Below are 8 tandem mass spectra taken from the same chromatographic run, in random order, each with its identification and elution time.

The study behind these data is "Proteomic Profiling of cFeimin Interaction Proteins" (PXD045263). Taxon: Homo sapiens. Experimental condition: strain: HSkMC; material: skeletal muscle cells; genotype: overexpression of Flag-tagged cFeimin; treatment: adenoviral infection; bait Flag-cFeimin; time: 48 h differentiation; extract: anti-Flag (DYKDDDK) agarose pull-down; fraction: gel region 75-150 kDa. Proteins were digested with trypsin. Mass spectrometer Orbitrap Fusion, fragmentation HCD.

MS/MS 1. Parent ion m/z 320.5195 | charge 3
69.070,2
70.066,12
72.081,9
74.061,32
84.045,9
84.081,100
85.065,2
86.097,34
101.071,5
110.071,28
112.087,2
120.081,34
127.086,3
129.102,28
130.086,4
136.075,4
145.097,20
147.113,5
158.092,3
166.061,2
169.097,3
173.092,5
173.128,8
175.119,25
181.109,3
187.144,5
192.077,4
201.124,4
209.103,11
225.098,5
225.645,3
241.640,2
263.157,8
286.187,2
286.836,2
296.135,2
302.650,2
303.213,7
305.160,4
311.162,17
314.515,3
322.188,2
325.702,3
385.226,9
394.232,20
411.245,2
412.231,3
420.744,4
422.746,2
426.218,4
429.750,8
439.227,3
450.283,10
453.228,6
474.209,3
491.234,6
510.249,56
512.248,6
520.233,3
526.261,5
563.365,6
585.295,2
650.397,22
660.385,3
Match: TAHSLFKR (99%)
Interpreted peaks:
69.070,2 (unknown)
70.066,12 (unknown)
72.081,9 (unknown)
74.061,32 (a1)
84.045,9 (unknown)
84.081,100 (immonium K-NH3)
85.065,2 (unknown)
86.097,34 (immonium L/I)
101.071,5 (unknown)
110.071,28 (immonium H)
112.087,2 (immonium R-NH3)
120.081,34 (immonium F)
127.086,3 (unknown)
129.102,28 (unknown)
130.086,4 (unknown)
136.075,4 (unknown)
145.097,20 (a2)
147.113,5 (unknown)
158.092,3 (y1-NH3)
166.061,2 (unknown)
169.097,3 (unknown)
173.092,5 (b2)
173.128,8 (int SL-CO)
175.119,25 (y1)
181.109,3 (int AH-CO)
187.144,5 (unknown)
192.077,4 (unknown)
201.124,4 (int SL)
209.103,11 (int AH)
225.098,5 (int HS)
225.645,3 (y3²⁺)
241.640,2 (unknown)
263.157,8 (y6³⁺)
286.187,2 (y2-NH3)
286.836,2 (y7³⁺)
296.135,2 (int AHS)
302.650,2 (unknown)
303.213,7 (y2)
305.160,4 (unknown)
311.162,17 (unknown)
314.515,3 (p-H2O³⁺)
322.188,2 (unknown)
325.702,3 (y5²⁺)
385.226,9 (y6-H2O²⁺)
394.232,20 (y6²⁺)
411.245,2 (unknown)
412.231,3 (unknown)
420.744,4 (y7-H2O²⁺)
422.746,2 (unknown)
426.218,4 (unknown)
429.750,8 (y7²⁺)
439.227,3 (unknown)
450.283,10 (y3)
453.228,6 (unknown)
474.209,3 (unknown)
491.234,6 (unknown)
510.249,56 (unknown)
512.248,6 (unknown)
520.233,3 (unknown)
526.261,5 (unknown)
563.365,6 (y4)
585.295,2 (unknown)
650.397,22 (y5)
660.385,3 (unknown)
RT: 32.7 min

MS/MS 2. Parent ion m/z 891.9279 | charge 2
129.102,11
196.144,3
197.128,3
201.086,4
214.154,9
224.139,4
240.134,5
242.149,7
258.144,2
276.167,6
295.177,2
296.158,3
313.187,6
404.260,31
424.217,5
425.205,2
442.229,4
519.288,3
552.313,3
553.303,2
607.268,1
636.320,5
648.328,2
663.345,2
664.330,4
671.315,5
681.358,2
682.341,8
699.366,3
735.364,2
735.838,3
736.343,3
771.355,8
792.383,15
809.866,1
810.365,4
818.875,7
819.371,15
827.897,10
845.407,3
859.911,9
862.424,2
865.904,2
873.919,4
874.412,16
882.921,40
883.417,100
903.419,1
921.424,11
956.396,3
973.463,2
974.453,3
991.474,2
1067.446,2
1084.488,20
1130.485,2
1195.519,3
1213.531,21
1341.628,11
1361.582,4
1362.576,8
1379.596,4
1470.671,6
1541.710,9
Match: QLAEKEYEGSEDTRK (99%)
Interpreted peaks:
129.102,11 (y1-H2O)
196.144,3 (unknown)
197.128,3 (unknown)
201.086,4 (int AE)
214.154,9 (a2)
224.139,4 (b2-H2O)
240.134,5 (int EK-H2O)
242.149,7 (b2)
258.144,2 (int EK)
276.167,6 (unknown)
295.177,2 (b3-H2O)
296.158,3 (b3-NH3)
313.187,6 (b3)
404.260,31 (y3)
424.217,5 (b4-H2O)
425.205,2 (b4-NH3)
442.229,4 (b4)
519.288,3 (y4)
552.313,3 (b5-H2O)
553.303,2 (b5-NH3)
607.268,1 (y10²⁺)
636.320,5 (unknown)
648.328,2 (y5)
663.345,2 (unknown)
664.330,4 (unknown)
671.315,5 (y11²⁺)
681.358,2 (b6-H2O)
682.341,8 (b6-NH3)
699.366,3 (b6)
735.364,2 (y6)
735.838,3 (y12²⁺)
736.343,3 (y12²⁺ isotope)
771.355,8 (y13²⁺)
792.383,15 (y7)
809.866,1 (b14-H2O²⁺)
810.365,4 (b14-NH3²⁺)
818.875,7 (b14²⁺)
819.371,15 (unknown)
827.897,10 (y14²⁺)
845.407,3 (b7-NH3)
859.911,9 (unknown)
862.424,2 (b7)
865.904,2 (unknown)
873.919,4 (unknown)
874.412,16 (unknown)
882.921,40 (p-H2O²⁺)
883.417,100 (p-NH3²⁺)
903.419,1 (y8-H2O)
921.424,11 (y8)
956.396,3 (unknown)
973.463,2 (b8-H2O)
974.453,3 (b8-NH3)
991.474,2 (b8)
1067.446,2 (unknown)
1084.488,20 (y9)
1130.485,2 (unknown)
1195.519,3 (y10-H2O)
1213.531,21 (y10)
1341.628,11 (y11)
1361.582,4 (b12-H2O)
1362.576,8 (b12-NH3)
1379.596,4 (b12)
1470.671,6 (y12)
1541.710,9 (y13)
RT: 31.8 min

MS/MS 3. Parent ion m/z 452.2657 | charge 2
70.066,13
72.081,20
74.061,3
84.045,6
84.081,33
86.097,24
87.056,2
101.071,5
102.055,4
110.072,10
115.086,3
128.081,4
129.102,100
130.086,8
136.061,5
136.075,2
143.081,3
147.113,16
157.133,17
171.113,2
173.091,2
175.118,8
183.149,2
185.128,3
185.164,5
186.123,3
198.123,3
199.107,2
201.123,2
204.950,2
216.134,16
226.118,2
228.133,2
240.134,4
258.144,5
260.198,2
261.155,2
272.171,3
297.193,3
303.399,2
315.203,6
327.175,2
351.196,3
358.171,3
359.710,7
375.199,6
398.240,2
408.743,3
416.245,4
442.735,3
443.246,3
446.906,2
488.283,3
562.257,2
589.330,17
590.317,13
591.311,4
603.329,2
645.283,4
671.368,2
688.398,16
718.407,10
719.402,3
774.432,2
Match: SKVTINNK (99%)
Interpreted peaks:
70.066,13 (unknown)
72.081,20 (immonium V)
74.061,3 (immonium T)
84.045,6 (unknown)
84.081,33 (immonium K-NH3)
86.097,24 (immonium L/I)
87.056,2 (immonium N)
101.071,5 (unknown)
102.055,4 (unknown)
110.072,10 (unknown)
115.086,3 (unknown)
128.081,4 (unknown)
129.102,100 (y1-H2O)
130.086,8 (y1-NH3)
136.061,5 (unknown)
136.075,2 (unknown)
143.081,3 (unknown)
147.113,16 (y1)
157.133,17 (unknown)
171.113,2 (unknown)
173.091,2 (unknown)
175.118,8 (unknown)
183.149,2 (unknown)
185.128,3 (unknown)
185.164,5 (unknown)
186.123,3 (unknown)
198.123,3 (b2-H2O)
199.107,2 (b2-NH3)
201.123,2 (unknown)
204.950,2 (unknown)
216.134,16 (b2)
226.118,2 (unknown)
228.133,2 (unknown)
240.134,4 (unknown)
258.144,5 (unknown)
260.198,2 (unknown)
261.155,2 (y2)
272.171,3 (unknown)
297.193,3 (b3-H2O)
303.399,2 (unknown)
315.203,6 (b3)
327.175,2 (unknown)
351.196,3 (unknown)
358.171,3 (y3-NH3)
359.710,7 (unknown)
375.199,6 (y3)
398.240,2 (b4-H2O)
408.743,3 (unknown)
416.245,4 (b4)
442.735,3 (unknown)
443.246,3 (unknown)
446.906,2 (unknown)
488.283,3 (y4)
562.257,2 (unknown)
589.330,17 (y5)
590.317,13 (unknown)
591.311,4 (unknown)
603.329,2 (unknown)
645.283,4 (unknown)
671.368,2 (y6-NH3)
688.398,16 (y6)
718.407,10 (unknown)
719.402,3 (unknown)
774.432,2 (unknown)
RT: 31.1 min

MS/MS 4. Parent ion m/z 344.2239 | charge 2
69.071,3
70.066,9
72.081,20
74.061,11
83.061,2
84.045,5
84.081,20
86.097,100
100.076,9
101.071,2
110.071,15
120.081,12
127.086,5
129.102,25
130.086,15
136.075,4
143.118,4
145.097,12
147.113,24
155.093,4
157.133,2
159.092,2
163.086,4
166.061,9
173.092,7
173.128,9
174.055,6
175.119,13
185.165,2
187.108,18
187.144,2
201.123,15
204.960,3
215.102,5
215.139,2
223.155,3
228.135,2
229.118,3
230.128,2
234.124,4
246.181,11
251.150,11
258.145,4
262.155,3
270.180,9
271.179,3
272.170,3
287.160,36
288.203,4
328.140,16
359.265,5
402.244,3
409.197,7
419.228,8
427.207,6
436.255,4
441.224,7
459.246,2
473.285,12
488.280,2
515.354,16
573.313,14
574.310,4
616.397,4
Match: ATGVIVK (95%)
Interpreted peaks:
69.071,3 (unknown)
70.066,9 (unknown)
72.081,20 (immonium V)
74.061,11 (immonium T)
83.061,2 (unknown)
84.045,5 (unknown)
84.081,20 (immonium K-NH3)
86.097,100 (immonium L/I)
100.076,9 (unknown)
101.071,2 (unknown)
110.071,15 (unknown)
120.081,12 (unknown)
127.086,5 (unknown)
129.102,25 (y1-H2O)
130.086,15 (y1-NH3)
136.075,4 (unknown)
143.118,4 (unknown)
145.097,12 (a2)
147.113,24 (y1)
155.093,4 (unknown)
157.133,2 (unknown)
159.092,2 (unknown)
163.086,4 (unknown)
166.061,9 (unknown)
173.092,7 (b2)
173.128,9 (unknown)
174.055,6 (unknown)
175.119,13 (unknown)
185.165,2 (unknown)
187.108,18 (unknown)
187.144,2 (unknown)
201.123,15 (unknown)
204.960,3 (unknown)
215.102,5 (unknown)
215.139,2 (unknown)
223.155,3 (unknown)
228.135,2 (unknown)
229.118,3 (unknown)
230.128,2 (unknown)
234.124,4 (unknown)
246.181,11 (y2)
251.150,11 (unknown)
258.145,4 (int TGV)
262.155,3 (unknown)
270.180,9 (int GVI)
271.179,3 (unknown)
272.170,3 (unknown)
287.160,36 (unknown)
288.203,4 (unknown)
328.140,16 (unknown)
359.265,5 (y3)
402.244,3 (unknown)
409.197,7 (unknown)
419.228,8 (unknown)
427.207,6 (unknown)
436.255,4 (unknown)
441.224,7 (unknown)
459.246,2 (unknown)
473.285,12 (unknown)
488.280,2 (unknown)
515.354,16 (y5)
573.313,14 (unknown)
574.310,4 (unknown)
616.397,4 (y6)
RT: 34.1 min

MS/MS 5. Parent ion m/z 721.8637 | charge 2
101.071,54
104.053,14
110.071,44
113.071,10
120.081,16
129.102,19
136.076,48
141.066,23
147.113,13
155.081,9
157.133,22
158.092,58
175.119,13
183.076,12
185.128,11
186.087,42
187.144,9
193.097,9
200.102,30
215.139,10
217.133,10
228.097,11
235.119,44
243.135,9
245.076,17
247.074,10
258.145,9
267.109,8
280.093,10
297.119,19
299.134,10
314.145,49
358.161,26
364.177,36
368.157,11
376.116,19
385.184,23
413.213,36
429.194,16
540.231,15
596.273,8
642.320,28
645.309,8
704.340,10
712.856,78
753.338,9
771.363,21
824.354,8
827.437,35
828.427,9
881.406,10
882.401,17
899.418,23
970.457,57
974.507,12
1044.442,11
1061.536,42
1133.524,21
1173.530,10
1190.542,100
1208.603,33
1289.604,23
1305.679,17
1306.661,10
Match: HPFSFPLENQAR (99%)
Interpreted peaks:
101.071,54 (immonium Q)
104.053,14 (unknown)
110.071,44 (immonium H)
113.071,10 (unknown)
120.081,16 (immonium F)
129.102,19 (unknown)
136.076,48 (unknown)
141.066,23 (unknown)
147.113,13 (unknown)
155.081,9 (unknown)
157.133,22 (unknown)
158.092,58 (y1-NH3)
175.119,13 (y1)
183.076,12 (unknown)
185.128,11 (unknown)
186.087,42 (unknown)
187.144,9 (unknown)
193.097,9 (unknown)
200.102,30 (unknown)
215.139,10 (unknown)
217.133,10 (unknown)
228.097,11 (unknown)
235.119,44 (b2)
243.135,9 (unknown)
245.076,17 (unknown)
247.074,10 (unknown)
258.145,9 (unknown)
267.109,8 (unknown)
280.093,10 (unknown)
297.119,19 (unknown)
299.134,10 (unknown)
314.145,49 (unknown)
358.161,26 (unknown)
364.177,36 (b3-H2O)
368.157,11 (unknown)
376.116,19 (unknown)
385.184,23 (unknown)
413.213,36 (unknown)
429.194,16 (unknown)
540.231,15 (unknown)
596.273,8 (unknown)
642.320,28 (unknown)
645.309,8 (unknown)
704.340,10 (unknown)
712.856,78 (p-H2O²⁺)
753.338,9 (unknown)
771.363,21 (unknown)
824.354,8 (unknown)
827.437,35 (y7)
828.427,9 (unknown)
881.406,10 (unknown)
882.401,17 (unknown)
899.418,23 (unknown)
970.457,57 (unknown)
974.507,12 (y8)
1044.442,11 (unknown)
1061.536,42 (y9)
1133.524,21 (unknown)
1173.530,10 (unknown)
1190.542,100 (unknown)
1208.603,33 (y10)
1289.604,23 (unknown)
1305.679,17 (unknown)
1306.661,10 (unknown)
Probably co-isolated: NAQAIEDMVGYAQETQHEK/3 at m/z 721.33, with 147.113 is y1, 186.087 is b2, 314.145 is b3, 385.184 is b4, 413.213 is y3, 642.320 is y5, 771.363 is y6, 899.418 is y7, 970.457 is y8, 1133.524 is y9, 1190.542 is y10, 1289.604 is y11
RT: 39.6 min

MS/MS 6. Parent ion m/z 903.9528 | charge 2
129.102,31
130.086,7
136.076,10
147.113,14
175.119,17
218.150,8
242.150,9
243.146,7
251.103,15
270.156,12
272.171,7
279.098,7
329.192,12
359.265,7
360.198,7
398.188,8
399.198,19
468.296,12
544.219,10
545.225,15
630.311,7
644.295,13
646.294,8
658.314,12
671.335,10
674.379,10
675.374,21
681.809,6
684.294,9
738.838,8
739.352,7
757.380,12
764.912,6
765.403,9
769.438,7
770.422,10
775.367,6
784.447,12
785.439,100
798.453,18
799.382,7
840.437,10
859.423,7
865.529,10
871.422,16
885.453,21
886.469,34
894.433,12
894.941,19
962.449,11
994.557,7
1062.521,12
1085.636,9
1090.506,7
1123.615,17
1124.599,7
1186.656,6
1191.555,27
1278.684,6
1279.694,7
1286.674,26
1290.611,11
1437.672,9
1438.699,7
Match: DYNKYEEGINIHLAK (99%)
Interpreted peaks:
129.102,31 (y1-H2O)
130.086,7 (y1-NH3)
136.076,10 (immonium Y)
147.113,14 (y1)
175.119,17 (unknown)
218.150,8 (y2)
242.150,9 (unknown)
243.146,7 (unknown)
251.103,15 (a2)
270.156,12 (unknown)
272.171,7 (unknown)
279.098,7 (b2)
329.192,12 (unknown)
359.265,7 (unknown)
360.198,7 (unknown)
398.188,8 (unknown)
399.198,19 (unknown)
468.296,12 (y4)
544.219,10 (unknown)
545.225,15 (unknown)
630.311,7 (unknown)
644.295,13 (unknown)
646.294,8 (unknown)
658.314,12 (unknown)
671.335,10 (unknown)
674.379,10 (unknown)
675.374,21 (unknown)
681.809,6 (unknown)
684.294,9 (b5)
738.838,8 (b12²⁺)
739.352,7 (unknown)
757.380,12 (unknown)
764.912,6 (y13²⁺)
765.403,9 (unknown)
769.438,7 (unknown)
770.422,10 (unknown)
775.367,6 (unknown)
784.447,12 (unknown)
785.439,100 (unknown)
798.453,18 (unknown)
799.382,7 (unknown)
840.437,10 (unknown)
859.423,7 (unknown)
865.529,10 (y8)
871.422,16 (unknown)
885.453,21 (unknown)
886.469,34 (unknown)
894.433,12 (unknown)
894.941,19 (p-H2O²⁺)
962.449,11 (unknown)
994.557,7 (y9)
1062.521,12 (unknown)
1085.636,9 (unknown)
1090.506,7 (unknown)
1123.615,17 (y10)
1124.599,7 (unknown)
1186.656,6 (unknown)
1191.555,27 (unknown)
1278.684,6 (unknown)
1279.694,7 (unknown)
1286.674,26 (y11)
1290.611,11 (unknown)
1437.672,9 (unknown)
1438.699,7 (unknown)
RT: 37.6 min

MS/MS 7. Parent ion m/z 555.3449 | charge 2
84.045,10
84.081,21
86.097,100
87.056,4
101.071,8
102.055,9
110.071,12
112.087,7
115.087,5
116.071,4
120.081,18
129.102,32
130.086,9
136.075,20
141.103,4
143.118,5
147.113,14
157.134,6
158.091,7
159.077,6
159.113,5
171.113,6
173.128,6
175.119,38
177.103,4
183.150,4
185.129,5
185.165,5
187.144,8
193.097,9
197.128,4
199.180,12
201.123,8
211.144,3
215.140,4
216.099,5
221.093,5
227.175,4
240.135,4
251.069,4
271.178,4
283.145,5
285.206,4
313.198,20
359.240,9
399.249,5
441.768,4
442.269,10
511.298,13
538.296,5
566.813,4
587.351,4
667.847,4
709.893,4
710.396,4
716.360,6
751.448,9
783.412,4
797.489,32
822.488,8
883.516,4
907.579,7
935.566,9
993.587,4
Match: VGRPIVEALR (99%)
Interpreted peaks:
84.045,10 (immonium E-H2O)
84.081,21 (unknown)
86.097,100 (immonium L/I)
87.056,4 (unknown)
101.071,8 (unknown)
102.055,9 (immonium E)
110.071,12 (unknown)
112.087,7 (immonium R-NH3)
115.087,5 (unknown)
116.071,4 (unknown)
120.081,18 (unknown)
129.102,32 (a2)
130.086,9 (unknown)
136.075,20 (unknown)
141.103,4 (unknown)
143.118,5 (unknown)
147.113,14 (unknown)
157.134,6 (int AL-CO)
158.091,7 (y1-NH3)
159.077,6 (unknown)
159.113,5 (unknown)
171.113,6 (unknown)
173.128,6 (unknown)
175.119,38 (y1)
177.103,4 (unknown)
183.150,4 (int PI-CO)
185.129,5 (int AL)
185.165,5 (unknown)
187.144,8 (unknown)
193.097,9 (unknown)
197.128,4 (unknown)
199.180,12 (unknown)
201.123,8 (unknown)
211.144,3 (int PI)
215.140,4 (unknown)
216.099,5 (unknown)
221.093,5 (unknown)
227.175,4 (unknown)
240.135,4 (unknown)
251.069,4 (unknown)
271.178,4 (y2-NH3)
283.145,5 (unknown)
285.206,4 (a3)
313.198,20 (b3)
359.240,9 (y3)
399.249,5 (y7²⁺)
441.768,4 (unknown)
442.269,10 (unknown)
511.298,13 (unknown)
538.296,5 (unknown)
566.813,4 (unknown)
587.351,4 (y5)
667.847,4 (unknown)
709.893,4 (unknown)
710.396,4 (unknown)
716.360,6 (unknown)
751.448,9 (b7)
783.412,4 (unknown)
797.489,32 (y7)
822.488,8 (b8)
883.516,4 (unknown)
907.579,7 (unknown)
935.566,9 (b9)
993.587,4 (y9-NH3)
RT: 36.6 min

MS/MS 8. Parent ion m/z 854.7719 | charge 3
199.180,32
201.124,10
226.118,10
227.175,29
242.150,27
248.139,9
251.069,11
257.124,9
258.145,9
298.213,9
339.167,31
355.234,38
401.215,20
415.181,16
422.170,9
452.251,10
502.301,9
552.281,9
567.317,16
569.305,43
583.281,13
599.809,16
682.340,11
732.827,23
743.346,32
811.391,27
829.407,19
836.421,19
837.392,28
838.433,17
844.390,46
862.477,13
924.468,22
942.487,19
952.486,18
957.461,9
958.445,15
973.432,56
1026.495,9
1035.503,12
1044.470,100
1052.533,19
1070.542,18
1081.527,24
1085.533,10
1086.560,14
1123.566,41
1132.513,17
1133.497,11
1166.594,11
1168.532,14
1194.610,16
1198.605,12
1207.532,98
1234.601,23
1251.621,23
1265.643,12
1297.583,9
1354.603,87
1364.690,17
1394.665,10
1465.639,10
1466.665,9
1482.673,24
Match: IGEDSKQALQQLQAQLEDYKEK (99%)
Interpreted peaks:
199.180,32 (unknown)
201.124,10 (unknown)
226.118,10 (unknown)
227.175,29 (unknown)
242.150,27 (unknown)
248.139,9 (unknown)
251.069,11 (unknown)
257.124,9 (unknown)
258.145,9 (y2-H2O)
298.213,9 (unknown)
339.167,31 (unknown)
355.234,38 (unknown)
401.215,20 (unknown)
415.181,16 (b4)
422.170,9 (unknown)
452.251,10 (unknown)
502.301,9 (unknown)
552.281,9 (unknown)
567.317,16 (y4)
569.305,43 (unknown)
583.281,13 (unknown)
599.809,16 (b11²⁺)
682.340,11 (y5)
732.827,23 (unknown)
743.346,32 (unknown)
811.391,27 (y6)
829.407,19 (b8)
836.421,19 (unknown)
837.392,28 (unknown)
838.433,17 (unknown)
844.390,46 (unknown)
862.477,13 (unknown)
924.468,22 (y7)
942.487,19 (b9)
952.486,18 (unknown)
957.461,9 (unknown)
958.445,15 (unknown)
973.432,56 (unknown)
1026.495,9 (unknown)
1035.503,12 (y8-NH3)
1044.470,100 (unknown)
1052.533,19 (y8)
1070.542,18 (b10)
1081.527,24 (unknown)
1085.533,10 (unknown)
1086.560,14 (unknown)
1123.566,41 (y9)
1132.513,17 (unknown)
1133.497,11 (unknown)
1166.594,11 (unknown)
1168.532,14 (unknown)
1194.610,16 (unknown)
1198.605,12 (b11)
1207.532,98 (unknown)
1234.601,23 (y10-NH3)
1251.621,23 (y10)
1265.643,12 (unknown)
1297.583,9 (unknown)
1354.603,87 (unknown)
1364.690,17 (y11)
1394.665,10 (unknown)
1465.639,10 (unknown)
1466.665,9 (unknown)
1482.673,24 (unknown)
RT: 41.2 min